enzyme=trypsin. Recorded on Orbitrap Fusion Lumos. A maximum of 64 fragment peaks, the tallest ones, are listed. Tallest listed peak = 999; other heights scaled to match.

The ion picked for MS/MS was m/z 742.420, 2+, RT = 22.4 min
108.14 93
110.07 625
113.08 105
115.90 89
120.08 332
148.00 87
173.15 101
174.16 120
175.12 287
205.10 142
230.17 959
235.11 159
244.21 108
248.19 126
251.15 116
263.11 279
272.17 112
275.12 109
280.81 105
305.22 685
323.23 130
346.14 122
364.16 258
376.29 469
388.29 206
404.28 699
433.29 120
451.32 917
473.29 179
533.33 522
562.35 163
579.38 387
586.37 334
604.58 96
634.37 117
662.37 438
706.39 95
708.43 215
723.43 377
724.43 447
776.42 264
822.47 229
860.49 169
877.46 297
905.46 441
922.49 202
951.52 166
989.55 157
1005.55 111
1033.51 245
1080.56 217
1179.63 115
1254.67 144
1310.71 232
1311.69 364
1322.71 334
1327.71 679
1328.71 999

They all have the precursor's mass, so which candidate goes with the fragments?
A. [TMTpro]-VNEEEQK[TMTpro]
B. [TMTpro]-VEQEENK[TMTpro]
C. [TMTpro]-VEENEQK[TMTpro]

Candidate C. b and y ions matched in the spectrum: 8 for A, 6 for B and 12 for C.

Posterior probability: 99%
Labelled peaks: 451.32 (y1); 579.38 (y2); 708.43 (y3); 822.47 (y4); 951.52 (y5); 1080.56 (y6); 404.28 (b1); 533.33 (b2); 662.37 (b3); 776.42 (b4); 905.46 (b5); 1033.51 (b6); 562.35 (y2-NH3); 376.29 (a1); 634.37 (a3); 877.46 (a5); 305.22 (cleaved tag)